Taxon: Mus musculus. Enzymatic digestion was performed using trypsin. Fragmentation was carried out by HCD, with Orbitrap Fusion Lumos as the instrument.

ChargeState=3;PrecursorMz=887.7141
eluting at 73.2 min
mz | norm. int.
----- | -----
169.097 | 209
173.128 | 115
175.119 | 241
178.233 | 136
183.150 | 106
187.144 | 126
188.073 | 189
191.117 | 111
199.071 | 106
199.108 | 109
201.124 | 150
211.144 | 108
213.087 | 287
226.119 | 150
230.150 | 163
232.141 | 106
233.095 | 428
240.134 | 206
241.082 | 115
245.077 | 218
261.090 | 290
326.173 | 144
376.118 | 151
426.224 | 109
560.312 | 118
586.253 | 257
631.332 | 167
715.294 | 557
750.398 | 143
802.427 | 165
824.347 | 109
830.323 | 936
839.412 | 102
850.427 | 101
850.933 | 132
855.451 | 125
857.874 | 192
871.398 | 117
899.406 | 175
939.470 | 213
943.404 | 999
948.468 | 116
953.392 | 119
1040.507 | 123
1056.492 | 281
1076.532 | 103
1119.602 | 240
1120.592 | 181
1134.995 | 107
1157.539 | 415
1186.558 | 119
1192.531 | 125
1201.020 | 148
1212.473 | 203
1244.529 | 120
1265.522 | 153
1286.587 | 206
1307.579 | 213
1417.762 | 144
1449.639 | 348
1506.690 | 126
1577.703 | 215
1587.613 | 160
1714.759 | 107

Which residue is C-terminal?
Arginine, symbol R.

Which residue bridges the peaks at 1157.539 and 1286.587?
The interval measures 129.048 and matches glutamate (E), residue mass 129.043.

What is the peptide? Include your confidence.
MEDEEELAHQYETIIDEC[+57.0215]GHGR (0.99)

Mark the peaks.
{"y(1)": 175.119, "y(2)": 232.141, "a(2)": 233.095, "int ED": 245.077, "b(2)": 261.090, "b(3)": 376.118, "y(4)": 426.224, "y(5)": 586.253, "y(6)": 715.294, "y(7)": 830.323, "y(14)++": 857.874, "y(8)": 943.404, "y(9)": 1056.492, "y(19)-NH3++": 1134.995, "y(10)": 1157.539, "y(20)++": 1201.020, "b(10)": 1212.473, "y(11)": 1286.587, "y(12)": 1449.639, "y(13)": 1577.703, "b(13)-H2O": 1587.613, "y(14)": 1714.759}

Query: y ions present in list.
y1, y2, y4, y5, y6, y7, y8, y9, y10, y11, y12, y13, y14 and y20.

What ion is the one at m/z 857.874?
The ion y(14)++ gives the peak at m/z 857.874; it corresponds to the last 14 residues (HQYETIIDECGHGR), charge 2+.